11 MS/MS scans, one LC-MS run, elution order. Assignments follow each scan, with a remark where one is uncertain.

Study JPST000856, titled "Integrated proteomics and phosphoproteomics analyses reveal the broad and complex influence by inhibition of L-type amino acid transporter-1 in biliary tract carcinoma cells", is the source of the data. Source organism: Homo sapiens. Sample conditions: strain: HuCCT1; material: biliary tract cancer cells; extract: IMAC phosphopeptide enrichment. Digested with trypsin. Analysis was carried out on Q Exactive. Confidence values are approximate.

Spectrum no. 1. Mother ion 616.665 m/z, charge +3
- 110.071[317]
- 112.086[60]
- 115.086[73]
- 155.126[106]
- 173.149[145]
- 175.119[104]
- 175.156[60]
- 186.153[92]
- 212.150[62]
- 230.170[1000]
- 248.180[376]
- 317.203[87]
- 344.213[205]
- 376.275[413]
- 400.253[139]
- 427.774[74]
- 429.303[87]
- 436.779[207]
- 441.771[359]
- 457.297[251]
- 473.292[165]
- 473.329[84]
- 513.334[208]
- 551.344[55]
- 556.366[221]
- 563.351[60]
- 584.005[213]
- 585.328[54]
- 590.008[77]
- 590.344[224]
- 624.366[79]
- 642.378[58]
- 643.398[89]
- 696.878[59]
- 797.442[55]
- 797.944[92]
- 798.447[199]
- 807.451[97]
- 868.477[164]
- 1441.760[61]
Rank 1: (tmt)-NLVSRT(ph)PEQ(deam)HK(tmt) (prob. 90%)
Explained intensity: 59%; Bonds covered: 9 of 10; Stretches of unproven order: P7-E8
Fragment matches: {"H immonium": 110.07, "R-NH3 immonium": 112.09, "intact tag": 230.17, "b1": 344.21, "y1": 376.28, "b5 2+": 400.25, "a2": 429.30, "b6-H3PO4 2+": 441.77, "b2": 457.30, "y2": 513.33, "b3": 556.37, "parent-H3PO4 3+": 584.01, "y3-H2O": 624.37, "y3": 642.38, "b4": 643.40, "y5": 868.48}

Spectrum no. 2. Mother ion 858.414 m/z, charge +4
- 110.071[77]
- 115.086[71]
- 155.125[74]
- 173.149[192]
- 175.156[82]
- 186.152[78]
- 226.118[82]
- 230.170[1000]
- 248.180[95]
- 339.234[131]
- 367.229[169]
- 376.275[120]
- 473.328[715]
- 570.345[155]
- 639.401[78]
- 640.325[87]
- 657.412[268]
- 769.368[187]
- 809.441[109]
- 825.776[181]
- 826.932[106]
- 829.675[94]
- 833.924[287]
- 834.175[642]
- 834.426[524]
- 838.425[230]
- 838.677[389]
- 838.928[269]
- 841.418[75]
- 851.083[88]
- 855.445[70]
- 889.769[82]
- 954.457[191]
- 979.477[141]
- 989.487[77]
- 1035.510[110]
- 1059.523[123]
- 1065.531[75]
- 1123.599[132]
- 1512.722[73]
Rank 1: (tmt)-HGSEEARPQSC(cam)LVGSATGRPGGEGS(ph)PSPK(tmt) (prob. 80%)
Fragment matches: {"H immonium": 110.07, "intact tag": 230.17, "a1": 339.23, "b1": 367.23, "y1": 376.28, "y2": 473.33, "y4-H2O": 639.40, "b4": 640.33, "y4": 657.41, "b5": 769.37, "y16-H3PO4 2+": 826.93, "parent-H3PO4 4+": 833.92, "parent-H3PO4 4+ 13C": 834.18, "parent-H3PO4 4+ 13C2": 834.43, "b7-NH3": 979.48, "y10-H3PO4": 1123.60}

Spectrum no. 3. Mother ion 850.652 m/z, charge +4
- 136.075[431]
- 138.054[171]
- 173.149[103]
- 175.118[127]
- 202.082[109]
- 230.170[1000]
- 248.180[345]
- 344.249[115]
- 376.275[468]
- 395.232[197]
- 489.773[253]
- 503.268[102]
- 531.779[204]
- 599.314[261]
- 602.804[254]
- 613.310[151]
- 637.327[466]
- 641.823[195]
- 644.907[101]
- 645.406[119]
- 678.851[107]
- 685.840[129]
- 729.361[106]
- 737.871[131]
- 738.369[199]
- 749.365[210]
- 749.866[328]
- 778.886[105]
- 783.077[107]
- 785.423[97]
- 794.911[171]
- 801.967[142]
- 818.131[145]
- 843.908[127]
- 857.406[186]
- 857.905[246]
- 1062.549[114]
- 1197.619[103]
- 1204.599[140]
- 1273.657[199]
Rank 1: (tmt)-RGPNYTSGYGTNSELSNPS(ph)ETESERK(tmt) as its M+1 isotope (prob. 60%); (tmt)-RGPNYTSGYGTNSELSNPSETES(ph)ERK(tmt) as its M+1 isotope (prob. 20%); (tmt)-RGPNYTSGYGTNSELSNPSET(ph)ESERK(tmt) as its M+1 isotope (prob. 10%)
The peaks do not settle the modification site.
Fragment matches for the first candidate: {"Y immonium": 136.08, "intact tag": 230.17, "y1": 376.28, "y6 2+": 489.77, "b7 2+": 503.27, "b8 2+": 531.78, "b9 2+": 613.31, "y9-H3PO4 2+": 637.33, "b10 2+": 641.82, "y11-H3PO4 2+": 737.87, "y11-H3PO4 2+ 13C": 738.37, "b12 2+": 749.37, "b12 2+ 13C": 749.87, "b14 2+": 857.41, "b14 2+ 13C": 857.91, "b8": 1062.55, "y9-H3PO4": 1273.66}

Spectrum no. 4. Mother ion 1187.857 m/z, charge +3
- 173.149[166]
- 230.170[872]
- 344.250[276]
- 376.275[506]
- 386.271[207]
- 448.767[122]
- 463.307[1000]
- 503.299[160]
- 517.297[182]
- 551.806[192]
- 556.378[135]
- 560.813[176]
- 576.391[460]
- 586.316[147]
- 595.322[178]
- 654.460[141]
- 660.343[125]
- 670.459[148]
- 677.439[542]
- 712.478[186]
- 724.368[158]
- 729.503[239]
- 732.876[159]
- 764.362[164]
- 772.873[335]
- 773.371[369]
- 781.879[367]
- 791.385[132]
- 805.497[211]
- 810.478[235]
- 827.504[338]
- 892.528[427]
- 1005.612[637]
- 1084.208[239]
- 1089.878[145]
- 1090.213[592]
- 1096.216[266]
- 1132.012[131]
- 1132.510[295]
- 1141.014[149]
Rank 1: (tmt)-RGLRDS(ph)HSSEEDEAS(ph)S(ph)QTDLSQTISK(tmt) (prob. 15%); (tmt)-RGLRDS(ph)HS(ph)SEEDEAS(ph)SQTDLSQTISK(tmt) (prob. 15%); (tmt)-RGLRDS(ph)HSS(ph)EEDEAS(ph)SQTDLSQTISK(tmt) (prob. 10%); (tmt)-RGLRDS(ph)HS(ph)S(ph)EEDEASSQTDLSQTISK(tmt) (prob. 10%)
The peaks do not settle the modification site.
Fragment matches for the first candidate: {"intact tag": 230.17, "y1": 376.28, "b1": 386.27, "b6-H3PO4 2+": 448.77, "y2": 463.31, "b7-H3PO4 2+": 517.30, "b3": 556.38, "b8-H3PO4 2+": 560.81, "y3": 576.39, "y4": 677.44, "b4": 712.48, "y5": 805.50, "b5-NH3": 810.48, "b5": 827.50, "y6": 892.53, "y7": 1005.61}

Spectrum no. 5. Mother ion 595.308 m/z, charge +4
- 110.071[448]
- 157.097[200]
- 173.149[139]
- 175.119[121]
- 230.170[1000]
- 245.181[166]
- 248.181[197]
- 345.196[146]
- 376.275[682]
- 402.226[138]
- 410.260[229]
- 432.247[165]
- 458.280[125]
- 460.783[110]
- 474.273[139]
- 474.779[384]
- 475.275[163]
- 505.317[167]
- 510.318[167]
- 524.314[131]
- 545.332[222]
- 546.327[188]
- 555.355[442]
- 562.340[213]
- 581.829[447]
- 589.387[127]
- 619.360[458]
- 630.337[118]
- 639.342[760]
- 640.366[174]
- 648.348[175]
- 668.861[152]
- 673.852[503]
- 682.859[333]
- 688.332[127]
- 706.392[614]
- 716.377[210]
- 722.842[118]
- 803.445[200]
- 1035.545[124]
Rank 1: (tmt)-K(tmt)YS(ph)EVDDSLPSGGEK(tmt) (prob. 99%)
Explained intensity: 56%; Bonds covered: 7 of 14; Stretches of unproven order: K1-D7, S8-L9
Fragment matches: {"intact tag": 230.17, "y1": 376.28, "y6 2+": 402.23, "b3-H3PO4 2+": 410.26, "b4-H3PO4 2+": 474.78, "y2": 505.32, "b5-H3PO4 2+": 524.31, "y3": 562.34, "b6-H3PO4 2+": 581.83, "y4": 619.36, "b7-H3PO4 2+": 639.34, "b8-H3PO4 2+": 682.86, "b7 2+": 688.33, "y5": 706.39, "b8-H2O 2+": 722.84, "y6": 803.45}

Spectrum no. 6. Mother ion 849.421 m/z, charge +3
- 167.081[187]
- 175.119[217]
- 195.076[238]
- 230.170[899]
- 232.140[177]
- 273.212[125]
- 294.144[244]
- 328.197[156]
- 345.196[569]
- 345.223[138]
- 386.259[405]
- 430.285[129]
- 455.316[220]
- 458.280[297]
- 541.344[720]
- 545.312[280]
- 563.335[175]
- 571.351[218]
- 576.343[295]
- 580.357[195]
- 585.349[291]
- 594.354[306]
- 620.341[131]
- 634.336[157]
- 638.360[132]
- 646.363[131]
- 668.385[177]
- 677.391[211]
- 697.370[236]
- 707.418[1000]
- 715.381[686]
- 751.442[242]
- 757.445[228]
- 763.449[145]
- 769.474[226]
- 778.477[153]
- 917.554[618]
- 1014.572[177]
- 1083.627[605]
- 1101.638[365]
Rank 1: (tmt)-DLSTS(ph)PK(tmt)PS(ph)PIPS(ph)PVLGR (prob. 75%)
Fragment matches: {"y1": 175.12, "intact tag": 230.17, "y2": 232.14, "y3-NH3": 328.20, "b1": 345.20, "y3": 345.22, "a2": 430.29, "int(PK(tmt))": 455.32, "b2": 458.28, "y5": 541.34, "b3": 545.31, "b7-H3PO4 2+": 585.35, "b7 2+": 634.34, "b4": 646.36, "y7-H3PO4": 707.42, "b5-H3PO4": 715.38, "y9-H3PO4": 917.55}

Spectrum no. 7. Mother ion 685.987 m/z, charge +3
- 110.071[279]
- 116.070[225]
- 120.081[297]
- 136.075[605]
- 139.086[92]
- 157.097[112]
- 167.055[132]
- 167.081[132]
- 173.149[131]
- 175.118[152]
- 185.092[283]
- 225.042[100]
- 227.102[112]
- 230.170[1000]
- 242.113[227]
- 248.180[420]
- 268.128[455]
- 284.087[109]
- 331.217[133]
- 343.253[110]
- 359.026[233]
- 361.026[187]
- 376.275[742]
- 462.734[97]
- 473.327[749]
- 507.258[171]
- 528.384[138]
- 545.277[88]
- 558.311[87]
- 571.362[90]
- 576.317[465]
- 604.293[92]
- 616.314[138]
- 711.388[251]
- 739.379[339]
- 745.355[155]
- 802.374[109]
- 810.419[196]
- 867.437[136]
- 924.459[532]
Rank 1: (tmt)-TTSGYAGGLSSAYGGLTS(ph)P (prob. 40%); (tmt)-TTSGYAGGLS(ph)SAYGGLTSP (prob. 25%); (tmt)-TTSGYAGGLSS(ph)AYGGLTSP (prob. 10%); (tmt)-TTSGYAGGLSSAY(ph)GGLTSP (prob. 5%)
The peaks do not settle the modification site.
Fragment matches for the first candidate: {"y1": 116.07, "Y immonium": 136.08, "y2-H3PO4": 185.09, "intact tag": 230.17, "b1": 331.22, "b4-H2O": 558.31, "b4": 576.32, "a5": 711.39, "b5": 739.38, "b6": 810.42, "b7": 867.44, "b8": 924.46}

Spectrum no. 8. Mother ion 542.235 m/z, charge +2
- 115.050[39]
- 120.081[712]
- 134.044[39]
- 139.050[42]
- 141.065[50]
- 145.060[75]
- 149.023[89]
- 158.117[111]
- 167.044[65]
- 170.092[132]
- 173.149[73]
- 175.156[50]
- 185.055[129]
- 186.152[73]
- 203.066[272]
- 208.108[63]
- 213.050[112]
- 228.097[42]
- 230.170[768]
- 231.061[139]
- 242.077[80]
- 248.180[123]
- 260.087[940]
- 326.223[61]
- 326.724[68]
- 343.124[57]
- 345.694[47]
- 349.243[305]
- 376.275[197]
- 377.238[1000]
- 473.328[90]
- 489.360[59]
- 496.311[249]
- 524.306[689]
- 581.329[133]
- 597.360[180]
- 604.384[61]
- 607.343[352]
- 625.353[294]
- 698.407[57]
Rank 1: (tmt)-FFTTGS(ph)D (prob. 85%); (tmt)-FFTT(ph)GSD (prob. 10%)
The peaks do not settle the modification site.
Explained intensity: 71%; Bonds covered: 4 of 6; Stretches of unproven order: T4-S6
Fragment matches for the first candidate: {"F immonium": 120.08, "y1": 134.04, "y2-H3PO4": 203.07, "intact tag": 230.17, "y3-H3PO4": 260.09, "a1": 349.24, "b1": 377.24, "a2": 496.31, "b2": 524.31, "a3": 597.36, "b3-H2O": 607.34, "b3": 625.35}

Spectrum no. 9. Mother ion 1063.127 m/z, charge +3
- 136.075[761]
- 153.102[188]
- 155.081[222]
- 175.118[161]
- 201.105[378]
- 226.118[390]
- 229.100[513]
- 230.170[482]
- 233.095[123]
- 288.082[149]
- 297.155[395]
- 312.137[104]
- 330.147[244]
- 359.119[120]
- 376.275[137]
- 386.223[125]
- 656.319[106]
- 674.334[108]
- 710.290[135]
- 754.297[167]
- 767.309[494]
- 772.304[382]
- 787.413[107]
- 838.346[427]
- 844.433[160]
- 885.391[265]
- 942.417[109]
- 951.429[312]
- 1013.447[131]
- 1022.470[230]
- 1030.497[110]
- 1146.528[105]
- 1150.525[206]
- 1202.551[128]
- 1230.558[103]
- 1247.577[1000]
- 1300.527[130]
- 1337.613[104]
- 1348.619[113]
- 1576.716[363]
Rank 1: (tmt)-SS(ph)SSNLGADDGYM(ox)PMTPGAALAGSGSGSC(cam)R as its M+1 isotope (prob. 50%); (tmt)-S(ph)SSSNLGADDGYM(ox)PMTPGAALAGSGSGSC(cam)R as its M+1 isotope (prob. 20%); (tmt)-SSS(ph)SNLGADDGYM(ox)PMTPGAALAGSGSGSC(cam)R as its M+1 isotope (prob. 20%)
The peaks do not settle the modification site.
Fragment matches for the first candidate: {"Y immonium": 136.08, "int(PG)": 155.08, "y1": 175.12, "int(PM-CO)": 201.11, "int(PGA)": 226.12, "int(PM)": 229.10, "intact tag": 230.17, "int(MT)": 233.10, "int(DDG)": 288.08, "int(PGAA)": 297.16, "int(PMT-H2O)": 312.14, "int(PMT)": 330.15, "int(GADD)": 359.12, "b2-H3PO4": 386.22, "b5-H3PO4": 674.33, "y7": 710.29, "b5-H2O": 754.30, "y8": 767.31, "b5": 772.30, "b6-H3PO4": 787.41, "y9": 838.35, "b7-H3PO4": 844.43, "b6": 885.39, "b7": 942.42, "y10": 951.43, "b8": 1013.45, "y11": 1022.47, "b9-H3PO4": 1030.50, "y13": 1150.53, "b11-H3PO4": 1202.55, "y14-NH3": 1230.56, "y14": 1247.58, "b11": 1300.53, "y15": 1348.62, "y17": 1576.72}

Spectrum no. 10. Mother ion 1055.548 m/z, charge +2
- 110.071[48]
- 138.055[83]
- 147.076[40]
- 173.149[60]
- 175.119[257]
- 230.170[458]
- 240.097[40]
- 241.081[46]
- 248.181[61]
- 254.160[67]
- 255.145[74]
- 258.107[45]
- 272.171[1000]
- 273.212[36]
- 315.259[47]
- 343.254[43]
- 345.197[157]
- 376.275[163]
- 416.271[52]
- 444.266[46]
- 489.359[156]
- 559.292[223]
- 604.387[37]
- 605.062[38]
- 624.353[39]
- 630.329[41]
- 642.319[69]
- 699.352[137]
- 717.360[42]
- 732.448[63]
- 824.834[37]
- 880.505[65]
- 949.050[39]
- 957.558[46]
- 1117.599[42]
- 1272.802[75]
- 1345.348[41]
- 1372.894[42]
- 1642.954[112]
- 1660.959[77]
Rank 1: (tmt)-DVDASPS(ph)PLSVQDLK(tmt) as its M+1 isotope (prob. 70%); (tmt)-DVDASPSPLS(ph)VQDLK(tmt) as its M+1 isotope (prob. 25%); (tmt)-DVDAS(ph)PSPLSVQDLK(tmt) as its M+1 isotope (prob. 5%)
The peaks do not settle the modification site.
Fragment matches for the first candidate: {"intact tag": 230.17, "b1": 345.20, "y1": 376.28, "a2": 416.27, "b2": 444.27, "y2": 489.36, "b3": 559.29, "y3": 604.39, "b4": 630.33, "b5-H2O": 699.35, "b5": 717.36, "y4": 732.45}

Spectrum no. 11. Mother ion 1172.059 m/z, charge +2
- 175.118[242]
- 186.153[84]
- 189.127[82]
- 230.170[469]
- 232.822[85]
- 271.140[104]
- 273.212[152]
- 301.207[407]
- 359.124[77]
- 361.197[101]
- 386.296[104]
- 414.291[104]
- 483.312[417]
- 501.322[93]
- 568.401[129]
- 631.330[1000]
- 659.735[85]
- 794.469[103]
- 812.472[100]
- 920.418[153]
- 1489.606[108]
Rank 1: (tmt)-ALSIES(ph)LSPTDSSN(deam)GVNWR (prob. 90%)
Explained intensity: 82%; Bonds covered: 7 of 18; Stretches of unproven order: I4-D11, S12-N14, G15-N17
Fragment matches: {"y1": 175.12, "intact tag": 230.17, "int(GVN)": 271.14, "a1": 273.21, "b1": 301.21, "y2": 361.20, "a2": 386.30, "b2": 414.29, "b3-H2O": 483.31, "b3": 501.32, "y5": 631.33, "b6-H3PO4": 812.47, "y8": 920.42}